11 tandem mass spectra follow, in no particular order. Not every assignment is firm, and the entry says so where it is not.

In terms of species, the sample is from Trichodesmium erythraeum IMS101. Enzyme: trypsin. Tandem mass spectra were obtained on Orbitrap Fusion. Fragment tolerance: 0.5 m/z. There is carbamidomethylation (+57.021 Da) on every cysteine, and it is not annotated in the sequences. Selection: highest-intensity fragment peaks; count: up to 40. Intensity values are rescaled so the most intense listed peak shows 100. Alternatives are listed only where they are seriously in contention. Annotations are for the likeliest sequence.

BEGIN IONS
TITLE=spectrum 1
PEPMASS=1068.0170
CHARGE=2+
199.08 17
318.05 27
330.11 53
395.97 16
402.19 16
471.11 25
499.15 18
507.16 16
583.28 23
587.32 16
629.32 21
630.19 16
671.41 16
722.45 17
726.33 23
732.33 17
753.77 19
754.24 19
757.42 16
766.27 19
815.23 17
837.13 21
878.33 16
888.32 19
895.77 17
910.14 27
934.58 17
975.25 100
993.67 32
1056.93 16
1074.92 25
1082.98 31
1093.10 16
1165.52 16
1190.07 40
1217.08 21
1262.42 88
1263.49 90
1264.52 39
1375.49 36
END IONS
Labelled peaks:
b2-H2O: 199.08
b3: 330.11
y10(2+): 583.28
b6-H2O: 629.32
a7: 732.33
y7: 878.33
y10: 1165.52
y11: 1262.42
y12: 1375.49
Match: SELIM[+15.9949]GLIPAESNEEMVEK, 90%
Monoisotopic mass: 2134.0174 Da
Intensity explained: 26%
Source protein: Phosphonate ABC transporter, periplasmic phosphonate-binding protein (Tery_4993, Q10V17)
Residues whose order the peaks leave open: S1-L3, I4-L7, A10-S12, N13-K19

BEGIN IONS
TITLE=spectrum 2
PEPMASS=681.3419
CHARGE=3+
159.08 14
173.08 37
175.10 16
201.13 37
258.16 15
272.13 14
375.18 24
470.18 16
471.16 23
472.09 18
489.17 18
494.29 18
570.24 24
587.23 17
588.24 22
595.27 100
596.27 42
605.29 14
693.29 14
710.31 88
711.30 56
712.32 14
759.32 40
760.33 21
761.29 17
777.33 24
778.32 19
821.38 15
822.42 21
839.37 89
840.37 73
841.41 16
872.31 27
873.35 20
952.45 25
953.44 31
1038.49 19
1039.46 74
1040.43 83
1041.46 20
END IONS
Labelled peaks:
y1: 175.10
b2: 258.16
y3: 375.18
b4-NH3: 489.17
b5-H2O: 587.23
b5-NH3: 588.24
y5: 595.27
y5 13C: 596.27
b5: 605.29
y6-NH3: 693.29
y6: 710.31
b7-H2O: 759.32
b7: 777.33
y7-H2O: 821.38
y7-NH3: 822.42
y7: 839.37
b8-H2O: 872.31
y8: 952.45
y9: 1039.46
Match: QEFTVGDLLSLEDGYSIR, 99%
Monoisotopic mass: 2041.0004 Da
Intensity explained: 54%
Residues whose order the peaks leave open: Q1-E2, F3-V5, G6-D7, G14-Y15, S16-I17

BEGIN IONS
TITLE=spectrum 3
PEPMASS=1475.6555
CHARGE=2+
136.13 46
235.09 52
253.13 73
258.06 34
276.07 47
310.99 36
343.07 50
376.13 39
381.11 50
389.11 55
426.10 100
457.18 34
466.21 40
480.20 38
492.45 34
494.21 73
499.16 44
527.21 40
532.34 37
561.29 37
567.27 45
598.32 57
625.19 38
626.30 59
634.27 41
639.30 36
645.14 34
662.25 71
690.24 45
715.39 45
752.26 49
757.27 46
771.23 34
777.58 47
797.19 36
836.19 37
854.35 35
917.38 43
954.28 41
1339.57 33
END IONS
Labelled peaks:
Imm-Y: 136.13
y2: 253.13
y4: 381.11
y5: 494.21
b6: 662.25
b7-H2O: 757.27
Match: TVTCSLLDYEAGSEAATYFDYVIGAM[+15.9949]S, 60%

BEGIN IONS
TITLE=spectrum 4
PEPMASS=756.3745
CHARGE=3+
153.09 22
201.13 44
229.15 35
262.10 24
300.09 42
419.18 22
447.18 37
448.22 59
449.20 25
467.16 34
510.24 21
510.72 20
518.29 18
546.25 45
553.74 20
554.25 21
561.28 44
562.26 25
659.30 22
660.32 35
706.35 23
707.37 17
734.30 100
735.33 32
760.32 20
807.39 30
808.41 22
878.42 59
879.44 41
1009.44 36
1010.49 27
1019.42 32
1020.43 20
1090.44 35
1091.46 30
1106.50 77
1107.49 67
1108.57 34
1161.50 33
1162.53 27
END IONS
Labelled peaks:
y2: 262.10
y3: 448.22
b5: 467.16
b11(2+): 510.24
b12(2+) or b6-H2O: 546.25
y9(2+): 554.25
y4: 561.28
y5: 660.32
a8: 706.35
b8: 734.30
b8 13C: 735.33
y6: 807.39
y7: 878.42
y7 13C: 879.44
y8: 1009.44
y8 13C: 1010.49
b11: 1019.42
b11 13C: 1020.43
b12: 1090.44
b12 13C: 1091.46
y9: 1106.50
y9 13C: 1107.49
b13: 1161.50
b13 13C: 1162.53
Match: ANSGHPGLPMGAAPMAFVLWDK, 99%
Monoisotopic mass: 2266.1027 Da
Intensity explained: 69%
Source protein: Transketolase (Tery_0450, Q119B5)
Residues whose order the peaks leave open: A1-H5, P6-L8, P9-G11, D21-K22

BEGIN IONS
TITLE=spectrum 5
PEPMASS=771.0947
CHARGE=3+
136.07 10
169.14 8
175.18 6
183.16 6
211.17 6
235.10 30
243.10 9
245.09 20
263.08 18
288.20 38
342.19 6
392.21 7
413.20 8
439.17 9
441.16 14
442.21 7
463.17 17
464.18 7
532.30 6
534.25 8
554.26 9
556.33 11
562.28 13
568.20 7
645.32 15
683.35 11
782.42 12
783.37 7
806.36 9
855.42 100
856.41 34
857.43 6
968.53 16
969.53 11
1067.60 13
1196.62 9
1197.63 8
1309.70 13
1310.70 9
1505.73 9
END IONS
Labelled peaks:
Imm-Y: 136.07
y1: 175.18
a2: 235.10
b2-H2O: 245.09
b2: 263.08
y2: 288.20
b3: 392.21
b4: 463.17
b4 13C: 464.18
y4: 532.30
b5: 562.28
y5: 645.32
b7: 806.36
y7: 855.42
y7 13C: 856.41
y8: 968.53
y8 13C: 969.53
y9: 1067.60
y10: 1196.62
y10 13C: 1197.63
y11: 1309.70
y11 13C: 1310.70
y13: 1505.73
Match: YVEAVPM[+15.9949]PVLEVLPLIEDIR, 99%
Monoisotopic mass: 2310.2545 Da
Intensity explained: 75%
Source protein: Light-independent protochlorophyllide reductase iron-sulfur ATP-binding protein (chlL, Q115L1)
Residues whose order the peaks leave open: Y1-V2, P6-M7, P8-V9, P14-L15, E17-D18

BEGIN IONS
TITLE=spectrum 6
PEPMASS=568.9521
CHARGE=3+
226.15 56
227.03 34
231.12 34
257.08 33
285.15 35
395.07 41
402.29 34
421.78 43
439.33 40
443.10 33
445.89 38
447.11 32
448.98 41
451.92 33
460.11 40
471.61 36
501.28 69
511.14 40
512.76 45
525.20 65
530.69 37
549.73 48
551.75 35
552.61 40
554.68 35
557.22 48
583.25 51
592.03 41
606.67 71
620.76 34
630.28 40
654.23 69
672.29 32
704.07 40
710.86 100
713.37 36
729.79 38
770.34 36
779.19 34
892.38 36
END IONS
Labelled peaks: -
Match: unidentified

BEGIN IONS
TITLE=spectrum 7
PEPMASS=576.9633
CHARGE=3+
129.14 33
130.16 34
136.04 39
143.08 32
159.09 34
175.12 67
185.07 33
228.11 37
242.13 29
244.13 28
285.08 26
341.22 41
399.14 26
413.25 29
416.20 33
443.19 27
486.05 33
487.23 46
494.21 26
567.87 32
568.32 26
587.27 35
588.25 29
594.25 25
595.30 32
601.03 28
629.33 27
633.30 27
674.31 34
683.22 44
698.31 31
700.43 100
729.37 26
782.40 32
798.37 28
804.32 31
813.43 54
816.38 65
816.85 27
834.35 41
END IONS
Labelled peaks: -
Match: none found

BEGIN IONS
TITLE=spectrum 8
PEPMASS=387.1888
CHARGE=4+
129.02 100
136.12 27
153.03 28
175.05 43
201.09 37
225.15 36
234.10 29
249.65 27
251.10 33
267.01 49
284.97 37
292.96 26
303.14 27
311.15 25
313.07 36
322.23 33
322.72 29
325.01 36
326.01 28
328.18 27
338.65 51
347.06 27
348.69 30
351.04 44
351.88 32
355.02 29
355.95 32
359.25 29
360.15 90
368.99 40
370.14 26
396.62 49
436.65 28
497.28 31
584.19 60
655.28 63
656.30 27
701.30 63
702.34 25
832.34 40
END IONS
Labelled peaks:
y1: 175.05
b2-NH3: 234.10
b2: 251.10
y2: 303.14
y6(2+): 328.18
y3: 360.15
y7(2+): 396.62
y4: 497.28
y5 or y10(2+): 584.19
y6: 655.28
y6 13C: 656.30
Match: LHELM[+15.9949]NHASHGQR, 99%
Monoisotopic mass: 1544.7266 Da
Intensity explained: 31%
Source protein: Probable 2-phosphosulfolactate phosphatase (comB, Q116L2)
Residues whose order the peaks leave open: L1-H2, E3-N6, A8-S9

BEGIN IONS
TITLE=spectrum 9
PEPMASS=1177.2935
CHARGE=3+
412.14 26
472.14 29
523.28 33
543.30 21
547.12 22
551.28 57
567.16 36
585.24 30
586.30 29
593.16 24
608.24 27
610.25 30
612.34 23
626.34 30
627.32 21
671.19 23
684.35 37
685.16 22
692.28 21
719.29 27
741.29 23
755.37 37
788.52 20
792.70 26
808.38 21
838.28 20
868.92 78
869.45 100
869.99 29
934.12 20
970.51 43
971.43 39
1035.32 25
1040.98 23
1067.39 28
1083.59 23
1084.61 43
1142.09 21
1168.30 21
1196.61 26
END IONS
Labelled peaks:
y6-H2O: 608.24
y6: 626.34
y7: 755.37
y9: 970.51
y10: 1083.59
y11: 1196.61
Match: STDVITLAPTLIANMPAQDFAYLINTEPIAGIR, 60%

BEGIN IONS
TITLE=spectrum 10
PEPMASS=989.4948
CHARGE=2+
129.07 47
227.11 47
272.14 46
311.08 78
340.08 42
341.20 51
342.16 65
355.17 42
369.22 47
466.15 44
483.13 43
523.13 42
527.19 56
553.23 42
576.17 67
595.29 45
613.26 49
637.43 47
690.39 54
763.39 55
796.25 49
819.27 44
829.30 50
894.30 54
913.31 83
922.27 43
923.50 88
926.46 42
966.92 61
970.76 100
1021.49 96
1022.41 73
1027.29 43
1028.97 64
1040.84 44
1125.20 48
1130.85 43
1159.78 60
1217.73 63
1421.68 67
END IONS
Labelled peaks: -
Match: no peptide assigned

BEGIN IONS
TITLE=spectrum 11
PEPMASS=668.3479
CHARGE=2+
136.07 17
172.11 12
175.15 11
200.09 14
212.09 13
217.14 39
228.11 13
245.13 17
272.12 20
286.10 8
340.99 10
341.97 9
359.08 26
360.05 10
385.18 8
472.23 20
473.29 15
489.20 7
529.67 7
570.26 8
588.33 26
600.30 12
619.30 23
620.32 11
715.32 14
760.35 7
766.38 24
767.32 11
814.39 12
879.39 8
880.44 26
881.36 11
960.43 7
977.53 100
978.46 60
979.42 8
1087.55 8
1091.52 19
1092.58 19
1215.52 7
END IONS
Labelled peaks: -
Match: none found